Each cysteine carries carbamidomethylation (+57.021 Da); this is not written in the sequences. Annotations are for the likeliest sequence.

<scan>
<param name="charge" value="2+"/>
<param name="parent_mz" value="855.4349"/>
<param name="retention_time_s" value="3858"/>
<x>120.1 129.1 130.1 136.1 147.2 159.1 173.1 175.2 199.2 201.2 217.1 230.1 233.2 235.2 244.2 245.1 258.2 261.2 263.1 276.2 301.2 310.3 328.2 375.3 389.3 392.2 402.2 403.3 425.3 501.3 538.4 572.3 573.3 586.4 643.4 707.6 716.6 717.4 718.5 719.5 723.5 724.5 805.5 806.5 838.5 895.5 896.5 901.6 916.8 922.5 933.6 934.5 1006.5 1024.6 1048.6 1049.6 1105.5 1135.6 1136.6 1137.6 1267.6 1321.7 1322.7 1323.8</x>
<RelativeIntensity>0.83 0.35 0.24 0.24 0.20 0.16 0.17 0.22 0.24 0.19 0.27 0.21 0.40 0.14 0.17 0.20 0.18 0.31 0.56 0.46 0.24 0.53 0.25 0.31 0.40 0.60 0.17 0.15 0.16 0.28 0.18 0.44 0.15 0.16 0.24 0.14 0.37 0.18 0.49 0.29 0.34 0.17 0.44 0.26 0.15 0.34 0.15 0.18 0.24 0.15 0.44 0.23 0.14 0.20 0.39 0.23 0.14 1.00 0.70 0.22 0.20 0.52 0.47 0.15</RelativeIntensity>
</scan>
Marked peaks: 175.2 y1; 276.2 y2; 375.3 y3; 718.5 y6; 805.5 y7; 933.6 y8; 1048.6 y9; 1135.6 y10; 1321.7 y11; 261.2 b2; 389.3 b3; 258.2 y2-H2O; 244.2 b2-NH3; 233.2 a2; 120.1 F immonium; 159.1 W immonium; 719.5 y6 13C; 806.5 y7 13C; 934.5 y8 13C; 1049.6 y9 13C; 1136.6 y10 13C; 1322.7 y11 13C
Best hit: LFQWSDQSPFVVTR [99%]
Modified residues: none | Intensity explained: 47% | Source protein: Macrophage mannose receptor 1-like (A0A913YKT3) | Organism: Exaiptasia diaphana

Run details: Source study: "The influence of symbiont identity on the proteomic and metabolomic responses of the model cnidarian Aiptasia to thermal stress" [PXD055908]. Species sampled: Exaiptasia diaphana. Sample conditions: material: host tissue fraction (symbionts removed). Digested with trypsin. Data were collected with HCD fragmentation on Orbitrap Fusion Lumos. Expect fragment mass errors of up to 0.5 m/z.